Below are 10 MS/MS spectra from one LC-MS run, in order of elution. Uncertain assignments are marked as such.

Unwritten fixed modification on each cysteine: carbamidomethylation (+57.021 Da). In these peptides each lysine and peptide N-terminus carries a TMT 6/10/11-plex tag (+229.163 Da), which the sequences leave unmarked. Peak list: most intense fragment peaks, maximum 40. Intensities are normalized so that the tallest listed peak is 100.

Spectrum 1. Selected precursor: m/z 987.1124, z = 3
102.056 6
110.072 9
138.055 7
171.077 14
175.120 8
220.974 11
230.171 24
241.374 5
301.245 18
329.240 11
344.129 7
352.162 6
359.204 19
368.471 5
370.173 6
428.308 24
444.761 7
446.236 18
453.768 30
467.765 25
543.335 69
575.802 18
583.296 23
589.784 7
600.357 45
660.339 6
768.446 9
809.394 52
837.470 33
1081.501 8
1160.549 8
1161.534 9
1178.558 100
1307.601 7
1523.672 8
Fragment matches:
ion	m/z
imm E	102.06
imm H	110.07
y1	175.12
tag ion	230.17
a1	301.25
b1	329.24
y3	359.20
int(PGSQ)	370.17
b2	428.31
y4	446.24
b3	543.34
y5	583.30
y11 2+	589.78
b4	600.36
b6	768.45
y7	809.39
b7-H3PO4	837.47
y10	1081.50
y11-H2O	1160.55
y11-NH3	1161.53
y11	1178.56
y12	1307.60
Likeliest peptide: VVN(deam)GPAS(ph)PSESTSEEPGSQPEHSPSR
Probability correct: 90%
Close rivals: none found
Chemical formula: C116[13C]4H189N33[15N]O51P | Protein's organism: Mus musculus

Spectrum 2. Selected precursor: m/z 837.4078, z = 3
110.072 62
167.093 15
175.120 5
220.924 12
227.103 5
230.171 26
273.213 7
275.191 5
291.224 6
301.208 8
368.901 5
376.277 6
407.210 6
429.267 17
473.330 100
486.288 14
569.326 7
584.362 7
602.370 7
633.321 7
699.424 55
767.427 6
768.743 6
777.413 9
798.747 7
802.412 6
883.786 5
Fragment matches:
ion	m/z
imm H	110.07
int(PE)	227.10
tag ion	230.17
a1	273.21
b1	301.21
y1	376.28
b2	429.27
y2	473.33
b3	486.29
b4-CH4SO	569.33
y3-H2O	584.36
y3	602.37
b4	633.32
y4	699.42
Likeliest peptide: AQGM(ox)PT(ph)LTSTSSEGHPEPK at M+1
Probability correct: 35%
Close rivals: AQGM(ox)PTLTSTSS(ph)EGHPEPK at M+1 15%; AQGM(ox)PTLTSTS(ph)SEGHPEPK at M+1 10%; AQGM(ox)PTLTS(ph)TSSEGHPEPK at M+1 10%
These differ only in where the modification sits.

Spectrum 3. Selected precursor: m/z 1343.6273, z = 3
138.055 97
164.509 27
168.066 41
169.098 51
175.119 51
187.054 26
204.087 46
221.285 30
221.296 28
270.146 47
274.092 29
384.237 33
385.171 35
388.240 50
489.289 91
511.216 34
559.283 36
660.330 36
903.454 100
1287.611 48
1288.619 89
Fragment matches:
ion	m/z
int(PA)	169.10
y1	175.12
int(ATP)	270.15
int(PATD)	385.17
b2	388.24
b3	489.29
y5	559.28
y6	660.33
y9	903.45
y13	1287.61
y13 isotope	1288.62
Likeliest peptide: SATPATDGSAT(ph)PATDGSVTPATDGSITPATDGSVTPATDR at M+2
Probability correct: 20%
Close rivals: SATPAT(ph)DGSATPATDGSVTPATDGSITPATDGSVTPATDR at M+2 10%; SATPATDGSATPATDGSVTPATDGSIT(ph)PATDGSVTPATDR at M+2 10%; SATPATDGSATPATDGSVT(ph)PATDGSITPATDGSVTPATDR at M+2 5%
These differ only in where the modification sits.

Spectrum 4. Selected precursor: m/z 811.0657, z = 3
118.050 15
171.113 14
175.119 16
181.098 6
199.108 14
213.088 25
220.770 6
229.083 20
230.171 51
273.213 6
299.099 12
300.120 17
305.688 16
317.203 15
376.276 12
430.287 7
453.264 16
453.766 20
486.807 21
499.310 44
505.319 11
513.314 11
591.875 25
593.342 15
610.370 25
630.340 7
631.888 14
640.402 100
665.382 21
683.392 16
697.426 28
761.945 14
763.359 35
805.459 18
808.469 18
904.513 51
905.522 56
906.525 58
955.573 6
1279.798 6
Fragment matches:
ion	m/z
y1	175.12
tag ion	230.17
int(SPD)	300.12
y5 2+	305.69
b1	317.20
b2	430.29
y8 2+	453.26
y8 2+ isotope	453.77
b3-H3PO4	499.31
y4	513.31
y5-NH3	593.34
y5	610.37
b5-H3PO4	683.39
b5-H2O	763.36
y7	808.47
y8	905.52
y8 isotope	906.53
Likeliest peptide: SLS(ph)PSPDSSTAADPPTPPQLR at M+1
Probability correct: 90%
Close rivals: none found
Chemical formula: C98[13C]4H166N26[15N]O39P | Protein's organism: Mus musculus

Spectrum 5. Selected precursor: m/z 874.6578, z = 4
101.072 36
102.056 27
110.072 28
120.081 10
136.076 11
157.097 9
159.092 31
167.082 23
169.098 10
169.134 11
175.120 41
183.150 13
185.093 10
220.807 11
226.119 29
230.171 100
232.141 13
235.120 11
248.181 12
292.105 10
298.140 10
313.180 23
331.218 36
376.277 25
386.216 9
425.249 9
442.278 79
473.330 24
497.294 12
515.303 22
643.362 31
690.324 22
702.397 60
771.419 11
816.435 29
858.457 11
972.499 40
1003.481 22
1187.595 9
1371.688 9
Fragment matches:
ion	m/z
imm Q	101.07
imm E	102.06
imm Y	136.08
int(PS-CO)	157.10
imm W	159.09
int(PS-H2O)	167.08
y1	175.12
int(PS)	185.09
tag ion	230.17
y2	232.14
b1	331.22
y4-NH3	425.25
y4	442.28
b3-H2O	497.29
b3	515.30
b4	643.36
y6	702.40
b5	771.42
y7	816.44
b6	858.46
b7	972.50
y10	1187.60
y12	1371.69
Likeliest peptide: TPSQQSNILDN(deam)GQEDVS(ph)PSGQWNPYPLGR at M+1
Probability correct: 75%
Close rivals: TPSQQSNILDNGQEDVS(ph)PSGQWNPYPLGR at M+2 10%
The extra dalton could be deamidation or an isotope peak.
Protein's organism: Mus musculus

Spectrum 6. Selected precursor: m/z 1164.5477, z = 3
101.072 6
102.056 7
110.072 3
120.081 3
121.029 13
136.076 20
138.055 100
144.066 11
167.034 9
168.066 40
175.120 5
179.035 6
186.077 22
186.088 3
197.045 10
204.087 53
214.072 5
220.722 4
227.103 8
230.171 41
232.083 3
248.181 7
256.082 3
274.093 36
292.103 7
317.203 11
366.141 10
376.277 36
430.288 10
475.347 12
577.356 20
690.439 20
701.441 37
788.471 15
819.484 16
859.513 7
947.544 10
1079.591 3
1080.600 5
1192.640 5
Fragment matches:
ion	m/z
imm Q	101.07
imm E	102.06
imm F	120.08
imm Y	136.08
tag ion	230.17
b1	317.20
y1	376.28
b2	430.29
y2	475.35
b3	577.36
b4	690.44
y4	701.44
y5	788.47
b5	819.48
y6	859.51
b6	947.54
y8	1079.59
y8 isotope	1080.60
b9	1192.64
Likeliest peptide: SLFLEQSSAGQY(ph)TNSDEEDGYASPEVK at M+2
Probability correct: 35%
Close rivals: SLFLEQSSAGQYTNS(ph)DEEDGYASPEVK at M+2 30%; SLFLEQSSAGQYT(ph)NSDEEDGYASPEVK at M+2 20%
These differ only in where the modification sits.
Protein's organism: Mus musculus

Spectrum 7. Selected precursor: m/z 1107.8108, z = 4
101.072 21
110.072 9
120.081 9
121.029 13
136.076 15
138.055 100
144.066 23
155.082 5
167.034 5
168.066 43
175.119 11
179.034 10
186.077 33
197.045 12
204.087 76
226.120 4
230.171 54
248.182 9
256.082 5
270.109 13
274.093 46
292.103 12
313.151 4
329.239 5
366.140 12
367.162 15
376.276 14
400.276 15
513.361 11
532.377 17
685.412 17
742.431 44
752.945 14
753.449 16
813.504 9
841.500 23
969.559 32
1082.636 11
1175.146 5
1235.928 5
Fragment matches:
ion	m/z
imm Q	101.07
imm F	120.08
imm Y	136.08
tag ion	230.17
int(PGD)	270.11
int(PGGT)	313.15
b1	329.24
int(PPGD)	367.16
y1	376.28
b2	400.28
b3	513.36
y2	532.38
b5	685.41
b6	742.43
y11 2+	752.95
y11 2+ isotope	753.45
a7	813.50
b7	841.50
b8	969.56
b9	1082.64
Likeliest peptide: VALGDGVQLPPGDYSTT(ph)PGGTLFSTT(ph)PGGTRIIYDRK at M+2
Probability correct: 15%
Close rivals: VALGDGVQLPPGDYS(ph)TTPGGTLFSTT(ph)PGGTRIIYDRK at M+2 5%; VALGDGVQLPPGDYS(ph)TT(ph)PGGTLFSTTPGGTRIIYDRK at M+2 5%; VALGDGVQLPPGDYSTT(ph)PGGTLFS(ph)TTPGGTRIIYDRK at M+2 5%
These differ only in where the modification sits.

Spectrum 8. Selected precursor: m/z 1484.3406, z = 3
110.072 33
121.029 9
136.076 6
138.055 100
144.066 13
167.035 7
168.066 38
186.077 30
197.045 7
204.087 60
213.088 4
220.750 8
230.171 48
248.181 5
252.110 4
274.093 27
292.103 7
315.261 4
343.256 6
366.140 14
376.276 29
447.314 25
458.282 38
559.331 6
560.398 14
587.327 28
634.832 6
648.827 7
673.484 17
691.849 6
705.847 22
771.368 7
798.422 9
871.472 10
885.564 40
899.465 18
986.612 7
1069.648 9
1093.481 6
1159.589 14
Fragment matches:
ion	m/z
imm H	110.07
imm Y	136.08
int(PD)	213.09
tag ion	230.17
int(HN)	252.11
a1	315.26
b1	343.26
y1	376.28
y2	447.31
b2	458.28
a3	559.33
y3	560.40
b3	587.33
b9 2+	648.83
y4	673.48
b10 2+	705.85
b11 2+	771.37
b5	798.42
a6	871.47
y6	885.56
b6	899.47
y7	986.61
y8-CH4SO	1069.65
b17 2+	1093.48
b8	1159.59
Likeliest peptide: IDEPNTPYHNMIGDDEDAYS(ph)DSEGNEVM(ox)TPDILAK at M+1
Probability correct: 35%
Close rivals: IDEPNTPYHNMIGDDEDAYSDS(ph)EGNEVM(ox)TPDILAK at M+1 30%; IDEPNTPYHNMIGDDEDAY(ph)SDSEGNEVM(ox)TPDILAK at M+1 15%; IDEPNTPYHNMIGDDEDAYSDSEGNEVM(ox)T(ph)PDILAK at M+1 5%
These differ only in where the modification sits.

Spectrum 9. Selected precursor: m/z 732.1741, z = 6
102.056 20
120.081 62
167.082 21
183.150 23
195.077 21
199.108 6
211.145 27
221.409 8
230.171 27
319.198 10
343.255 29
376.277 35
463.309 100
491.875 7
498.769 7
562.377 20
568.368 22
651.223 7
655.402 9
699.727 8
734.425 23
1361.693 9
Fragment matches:
ion	m/z
imm E	102.06
imm F	120.08
int(IP-CO)	183.15
int(IP)	211.15
tag ion	230.17
b1	343.26
y1	376.28
y2	463.31
y3	562.38
b3	568.37
b4	655.40
y5	734.43
b11	1361.69
Likeliest peptide: LPQSGSQSSM(ox)IPS(ph)PPEDDEEEDNDEPLLSGFGDVSK at M+1
Probability correct: 30%
Close rivals: LPQSGSQSSM(ox)IPSPPEDDEEEDNDEPLLS(ph)GFGDVSK at M+1 20%
These differ only in where the modification sits.

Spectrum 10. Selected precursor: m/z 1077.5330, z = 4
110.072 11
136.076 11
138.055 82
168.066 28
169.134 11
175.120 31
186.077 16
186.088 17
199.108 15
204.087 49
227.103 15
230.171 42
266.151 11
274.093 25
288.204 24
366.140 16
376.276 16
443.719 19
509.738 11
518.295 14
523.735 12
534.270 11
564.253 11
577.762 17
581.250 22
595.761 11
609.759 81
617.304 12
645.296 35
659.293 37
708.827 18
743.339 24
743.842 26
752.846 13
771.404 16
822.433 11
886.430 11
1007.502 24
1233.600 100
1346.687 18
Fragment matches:
ion	m/z
imm H	110.07
y1	175.12
int(GQ)	186.09
int(PE-CO)	199.11
int(PE)	227.10
tag ion	230.17
y2	288.20
b6 2+	443.72
y4	518.30
b7 2+	523.74
b8 2+	581.25
b9 2+	609.76
y11 2+	617.30
b10 2+	659.29
b11 2+	708.83
b12-H2O 2+	743.34
b12-H2O 2+ isotope	743.84
b5	771.40
b6-CH4SO	822.43
b6	886.43
y9	1007.50
y11	1233.60
y12	1346.69
Likeliest peptide: M(ox)HSAVDCN(deam)GVVSLVGGPS(ph)ALTSPVGQLLPEGTTTETEIR at M+1
Probability correct: 90%
Close rivals: none found
Chemical formula: C176[13C]4H299N47[15N]O67PS2 | Protein's organism: Mus musculus

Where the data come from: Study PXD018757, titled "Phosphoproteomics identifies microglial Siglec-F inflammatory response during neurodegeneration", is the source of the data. The sample material stems from Mus musculus. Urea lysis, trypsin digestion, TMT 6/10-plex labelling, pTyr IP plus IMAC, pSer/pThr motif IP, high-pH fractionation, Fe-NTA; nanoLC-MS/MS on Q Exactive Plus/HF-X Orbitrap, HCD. Conditions of this sample: method: TMT labelled, phosphopeptide enrichment, LC-MS/MS. Digestion protease: trypsin. Fragmentation used: HCD.